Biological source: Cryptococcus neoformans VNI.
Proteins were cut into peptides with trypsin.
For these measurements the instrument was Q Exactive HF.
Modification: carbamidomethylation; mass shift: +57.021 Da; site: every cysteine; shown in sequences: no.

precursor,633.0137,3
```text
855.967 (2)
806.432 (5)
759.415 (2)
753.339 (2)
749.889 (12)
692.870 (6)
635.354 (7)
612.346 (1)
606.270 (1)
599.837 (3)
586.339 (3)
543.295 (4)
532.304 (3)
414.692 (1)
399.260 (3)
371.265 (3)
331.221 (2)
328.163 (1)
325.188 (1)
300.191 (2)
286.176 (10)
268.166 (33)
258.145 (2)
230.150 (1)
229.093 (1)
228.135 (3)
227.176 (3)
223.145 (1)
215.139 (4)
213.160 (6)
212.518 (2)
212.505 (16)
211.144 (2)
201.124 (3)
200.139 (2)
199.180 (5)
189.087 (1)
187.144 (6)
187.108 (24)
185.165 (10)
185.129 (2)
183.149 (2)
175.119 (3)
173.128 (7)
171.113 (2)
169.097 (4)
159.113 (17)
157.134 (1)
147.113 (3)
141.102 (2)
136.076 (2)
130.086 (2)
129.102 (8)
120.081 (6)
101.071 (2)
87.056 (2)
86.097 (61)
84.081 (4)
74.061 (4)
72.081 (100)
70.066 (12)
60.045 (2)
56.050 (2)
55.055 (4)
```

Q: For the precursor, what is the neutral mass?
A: 1896.019 Da [(m/z − 1.00728) × 3].

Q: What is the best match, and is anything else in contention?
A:
* VSVLNDALNNIVNAERR | 99%

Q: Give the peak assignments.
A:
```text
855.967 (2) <y15^2>
806.432 (5) <y14^2>
759.415 (2) <unassigned>
753.339 (2) <unassigned>
749.889 (12) <y13^2>
692.870 (6) <y12^2>
635.354 (7) <y11^2>
612.346 (1) <unassigned>
606.270 (1) <unassigned>
599.837 (3) <y10^2>
586.339 (3) <unassigned>
543.295 (4) <y9^2>
532.304 (3) <unassigned>
414.692 (1) <unassigned>
399.260 (3) <b4>
371.265 (3) <a4>
331.221 (2) <y2>
328.163 (1) <unassigned>
325.188 (1) <unassigned>
300.191 (2) <internal SVL>
286.176 (10) <b3>
268.166 (33) <b3-18>
258.145 (2) <unassigned>
230.150 (1) <unassigned>
229.093 (1) <internal NN>
228.135 (3) <internal LN>
227.176 (3) <unassigned>
223.145 (1) <unassigned>
215.139 (4) <unassigned>
213.160 (6) <internal VL>
212.518 (2) <unassigned>
212.505 (16) <unassigned>
211.144 (2) <unassigned>
201.124 (3) <unassigned>
200.139 (2) <internal LN-28>
199.180 (5) <unassigned>
189.087 (1) <unassigned>
187.144 (6) <unassigned>
187.108 (24) <b2>
185.165 (10) <internal VL-28>
185.129 (2) <internal AL>
183.149 (2) <unassigned>
175.119 (3) <y1>
173.128 (7) <unassigned>
171.113 (2) <unassigned>
169.097 (4) <b2-18>
159.113 (17) <a2>
157.134 (1) <internal AL-28>
147.113 (3) <unassigned>
141.102 (2) <unassigned>
136.076 (2) <unassigned>
130.086 (2) <unassigned>
129.102 (8) <unassigned>
120.081 (6) <unassigned>
101.071 (2) <unassigned>
87.056 (2) <Imm-N>
86.097 (61) <Imm-L/I>
84.081 (4) <unassigned>
74.061 (4) <unassigned>
72.081 (100) <Imm-V>
70.066 (12) <unassigned>
60.045 (2) <Imm-S>
56.050 (2) <unassigned>
55.055 (4) <unassigned>
```

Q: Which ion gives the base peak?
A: Ion Imm-V is the peak at m/z 72.081: the immonium ion of valine.